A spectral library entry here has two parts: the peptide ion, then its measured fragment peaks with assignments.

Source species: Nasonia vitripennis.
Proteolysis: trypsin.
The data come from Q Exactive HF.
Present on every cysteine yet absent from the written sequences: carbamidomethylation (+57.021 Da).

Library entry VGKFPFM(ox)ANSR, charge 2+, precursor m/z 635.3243
101.071	57	?
102.055	66	?
110.071	118	?
120.081	330	imm F
129.102	999	a2+
130.086	90	?
131.081	51	?
132.076	87	?
133.043	187	?
136.075	151	?
143.081	42	?
147.112	232	?
157.132	47	?
158.092	64	y1-NH3+
159.077	56	?
166.060	41	?
173.092	58	?
175.119	196	y1+
185.127	50	?
186.123	358	?
191.117	188	?
199.179	106	?
201.086	41	?
201.123	54	?
204.135	58	?
210.087	56	?
211.143	70	?
214.086	249	?
215.138	149	?
219.111	49	?
226.082	55	?
226.154	66	?
231.113	74	?
231.149	64	?
237.134	97	?
243.106	85	?
243.133	69	?
244.165	586	?
246.127	147	?
249.159	92	?
256.165	319	?
260.197	68	?
261.155	41	?
274.119	50	?
285.191	235	b3+
295.110	133	?
301.096	237	?
308.168	56	?
319.106	124	?
326.169	44	?
327.199	41	?
333.190	62	int(GKF)
341.179	47	?
361.185	46	?
376.114	52	?
397.205	51	?
404.272	58	?
414.250	127	b4-H2O+
419.696	105	y7++
424.150	51	?
432.259	646	b4+
493.230	84	y8++
508.784	84	?
557.279	67	y9++
565.326	74	?
571.292	101	?
585.791	70	y10++
586.350	45	?
602.802	42	?
603.316	50	?
617.298	63	?
626.306	42	?
651.295	68	?
673.428	92	?
703.400	58	?
741.330	48	y6+
744.457	106	?
757.368	76	?
766.322	84	?
774.387	582	y7-CH4SO+
776.382	41	?
793.371	71	?
832.439	125	?
837.359	278	?
838.383	796	y7+
844.450	223	?
846.438	39	?
857.546	52	?
903.475	432	?
921.454	202	y8-CH4SO+
950.445	91	?
973.491	102	?
974.496	114	?
985.454	195	y8+
993.483	80	?
995.469	41	?
1016.561	229	?
1029.631	78	?
1034.645	75	?
1052.498	141	?
Match confidence: very strong

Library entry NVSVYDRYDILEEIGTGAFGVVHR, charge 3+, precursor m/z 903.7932
186.123	373	a2+
197.128	27	?
214.118	231	b2+
215.140	63	int(LE-CO)
226.118	148	?
243.133	100	int(LE)
249.092	37	?
259.093	73	int(EE)
272.124	47	?
283.139	75	b3-H2O+
301.152	42	b3+
307.143	95	?
312.178	81	y2+
355.160	125	?
357.705	29	y6++
372.176	100	int(LEE)
382.208	81	b4-H2O+
411.247	100	y3+
454.217	172	?
470.188	37	?
491.766	31	y10-H2O++
497.233	56	?
500.772	45	y10++
556.756	37	b9++
567.340	211	y5+
613.295	58	b10++
626.275	150	?
669.841	32	b11++
670.340	33	b11++ isotope
696.344	48	?
714.403	228	y6+
725.345	116	b12-H2O++
734.358	70	b12++
750.371	34	?
758.879	37	?
759.374	99	?
767.374	170	?
767.880	342	?
768.382	357	?
785.445	133	y7+
790.378	25	b13-NH3++
798.880	58	b13++
799.865	67	?
842.462	361	y8+
880.462	63	?
894.957	42	?
899.375	51	?
900.397	28	?
939.464	38	?
943.510	270	y9+
967.492	121	?
982.520	114	y10-H2O+
1000.531	999	y10+
1012.469	68	?
1016.538	44	y18++
1017.526	39	?
1064.526	33	?
1068.500	61	?
1081.536	343	?
1112.498	239	b9+
1113.628	182	y11+
1115.603	31	?
1118.559	28	?
1125.558	50	?
1138.091	41	?
1146.568	34	y20-H2O++
1155.583	80	y20++
1164.591	31	?
1167.601	29	?
1179.581	33	?
1180.602	215	?
1197.563	64	?
1205.116	33	y21++
1208.590	36	?
1211.587	29	?
1224.645	36	y12-H2O+
1225.585	326	b10+
1228.579	27	?
1239.628	65	y22-H2O++
1241.142	29	?
1241.609	32	?
1242.658	123	y12+
1248.632	181	y22++
1254.600	104	?
1309.644	177	?
1338.662	190	b11+
1353.699	34	y13-H2O+
1354.687	42	y13-NH3+
1371.697	97	y13+
1383.643	127	?
1420.695	34	?
1437.718	34	?
1438.721	38	?
1467.705	140	b12+
1469.731	40	?
1484.771	36	y14+
1596.751	283	b13+
1709.850	59	b14+
1711.899	30	?
1766.841	32	b15+
Match confidence: very strong

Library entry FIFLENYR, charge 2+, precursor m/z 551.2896
82.349	11	?
84.045	41	imm E-H2O
84.081	86	?
86.097	761	imm L/I
101.071	33	?
102.055	47	imm E
110.072	40	?
120.081	879	imm F
129.102	106	?
130.065	31	?
130.086	32	?
136.075	131	imm Y
147.113	81	?
155.117	13	?
159.091	64	?
170.060	11	?
171.113	30	?
173.128	11	?
175.119	116	y1+
182.129	18	?
183.113	33	?
185.165	33	?
187.144	15	?
191.117	99	?
199.180	164	?
200.139	46	?
201.122	26	?
210.124	36	?
213.160	13	?
215.139	12	?
217.132	12	?
219.113	31	?
227.175	156	?
228.134	72	?
229.119	11	?
231.098	11	?
233.164	999	a2+
242.150	17	?
244.093	12	int(EN)
245.130	16	?
260.197	14	?
261.159	281	b2+
277.120	12	?
288.203	77	?
298.118	12	?
309.192	32	?
310.177	12	?
321.153	12	y2-NH3+
338.180	14	y2+
369.140	49	?
379.208	12	?
387.728	42	?
408.228	33	b3+
433.158	10	?
435.199	16	y3-NH3+
452.225	87	y3+
468.710	13	?
530.334	15	?
564.242	13	y4-NH3+
581.265	206	y4+
606.329	16	?
616.400	10	?
639.297	11	?
684.325	12	?
687.435	13	?
694.351	252	y5+
707.384	62	?
774.451	146	?
778.421	128	?
788.486	42	?
824.393	13	y6-NH3+
841.419	880	y6+
873.520	33	?
877.486	182	?
951.547	34	?
954.496	49	y7+
990.569	29	?
Match confidence: very strong

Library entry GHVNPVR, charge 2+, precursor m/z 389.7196
70.066	80	imm P
72.081	130	imm V
84.045	32	?
84.081	91	?
86.097	75	?
101.071	16	?
110.071	240	imm H
112.087	20	imm R-NH3
115.087	11	?
122.071	32	?
129.102	178	?
130.086	92	?
138.066	10	?
147.113	87	?
150.066	52	?
157.109	10	y1-H2O+
158.092	20	y1-NH3+
166.061	17	?
167.093	275	a2+
175.119	268	y1+
178.061	249	?
195.088	999	b2+
197.129	16	int(PV)
199.179	15	?
200.139	13	?
209.140	88	int(HV-CO)
214.119	11	int(VN)
214.780	23	?
218.149	41	?
237.135	57	int(HV)
261.642	81	?
262.149	50	?
272.172	19	?
276.145	17	b3-H2O+
294.155	176	b3+
302.515	17	?
354.216	59	y3-NH3+
359.233	17	?
360.088	10	?
361.208	141	y6++
366.692	31	?
368.233	15	?
371.239	170	y3+
371.731	10	?
372.198	140	?
380.733	187	?
385.255	19	?
397.701	11	?
408.199	46	b4+
417.203	51	?
426.209	74	?
468.258	44	y4-NH3+
485.282	336	y4+
550.313	14	?
584.351	451	y5+
623.396	15	?
Match confidence: very strong

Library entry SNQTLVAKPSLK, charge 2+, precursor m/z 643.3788
101.071	191	imm Q
102.055	36	?
110.072	60	?
116.071	17	?
120.081	111	?
129.102	381	y1-H2O+
130.087	63	y1-NH3+
136.076	105	?
147.112	172	y1+
157.062	41	?
171.113	39	int(VA)
173.093	43	?
175.119	129	?
181.098	17	?
183.150	19	?
185.056	61	b2-NH3+
185.093	35	int(PS)
197.128	18	int(TL-H2O)
199.109	17	?
200.139	68	int(AK)
201.124	47	int(SL)
202.082	150	b2+
203.066	15	?
212.104	37	int(QT-H2O)
215.140	45	int(TL)
219.108	72	?
226.083	17	?
226.120	20	?
226.155	116	int(KP)
227.104	18	?
229.119	17	?
230.115	54	int(QT)
235.144	44	?
243.110	34	int(NQ)
244.165	999	?
260.198	33	y2+
280.165	16	?
286.141	16	?
302.507	19	?
313.112	66	b3-NH3+
322.186	29	?
330.140	117	b3+
347.230	20	y3+
354.695	31	?
359.196	44	?
385.247	15	int(TLVA)
396.153	44	?
399.225	102	?
413.177	93	b4-H2O+
414.161	74	b4-NH3+
425.238	14	?
426.273	56	y4-H2O+
431.188	125	b4+
444.281	401	y4+
504.253	19	?
509.235	19	?
513.245	20	?
515.258	30	?
516.274	16	?
525.826	36	?
526.260	85	b5-H2O+
533.833	66	y10-H2O++
534.330	107	y10-NH3++
542.842	54	y10++
544.274	57	b5+
561.772	38	?
572.378	105	y5+
582.844	14	?
586.806	90	?
596.376	15	?
599.861	14	y11++
600.366	15	y11++ isotope
605.347	16	?
608.316	19	?
625.329	38	b6-H2O+
633.833	18	?
634.378	64	p-H2O++
634.868	73	p-NH3++
635.361	16	?
635.804	15	?
651.313	14	?
662.312	15	?
694.404	37	?
697.375	14	?
705.880	15	?
708.391	19	?
709.381	16	?
714.404	18	?
738.331	52	?
742.481	346	y7+
783.284	61	?
837.404	32	?
855.567	252	y8+
924.435	39	?
928.439	15	?
956.612	240	y9+
1050.513	20	?
1057.545	21	?
1067.653	16	y10-NH3+
1084.686	40	y10+
Match confidence: very strong

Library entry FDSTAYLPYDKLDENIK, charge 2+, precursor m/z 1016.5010
147.113	40	y1+
171.076	22	?
235.108	54	a2+
242.113	38	int(STA-H2O)
249.160	14	int(YL-CO)
260.124	27	int(STA)
260.197	36	y2+
263.102	67	b2+
268.093	14	?
277.155	16	int(YL)
286.103	18	?
332.123	31	b3-H2O+
334.139	31	?
336.155	39	int(TAY)
348.192	24	int(AYL)
350.134	43	b3+
357.139	55	?
374.242	30	y3+
375.150	59	int(DSTA)
376.144	28	?
388.150	15	?
395.192	21	?
405.175	29	?
415.160	39	?
423.185	46	a4+
426.167	25	?
433.170	60	b4-H2O+
451.185	15	b4+
459.187	17	?
463.216	14	?
476.214	14	?
477.198	25	?
485.269	15	y4-H2O+
486.195	43	?
494.225	24	a5+
497.200	32	?
501.235	15	?
503.281	75	y4+
504.201	54	b5-H2O+
518.261	15	?
520.204	21	?
522.218	82	b5+
536.267	17	?
538.214	58	?
539.232	18	?
572.267	20	?
590.281	36	?
610.285	15	?
617.322	34	?
617.818	86	y10++
618.313	113	y5+
622.248	25	?
633.290	26	?
635.304	24	?
639.277	17	?
640.263	32	?
649.261	45	?
650.255	21	?
651.297	36	b11++
657.283	41	a6+
667.271	71	b6-H2O+
674.358	39	y11++
685.280	87	b6+
731.390	49	y6+
732.359	63	int(PYDKLD)
735.338	15	?
753.348	21	?
755.886	23	y12++
762.345	40	?
770.374	28	a7+
780.356	31	b7-H2O+
791.413	24	y13++
798.368	47	b7+
842.441	18	?
845.435	13	?
859.488	102	y7+
861.392	56	?
885.451	37	y15++
943.460	14	b16++
974.510	56	y8+
975.443	81	?
1007.493	14	p-H2O++
1007.987	23	p-NH3++
1008.502	15	?
1060.533	25	?
1071.490	21	?
1088.522	140	?
1137.572	46	y9+
1201.615	23	?
1216.621	47	y10-H2O+
1217.610	78	y10-NH3+
1234.629	999	y10+
1329.696	17	y11-H2O+
1330.672	22	y11-NH3+
1347.714	218	y11+
1510.777	149	y12+
1529.719	26	b13+
1581.818	54	y13+
1658.769	15	b14+
1772.809	20	b15+
Match confidence: very strong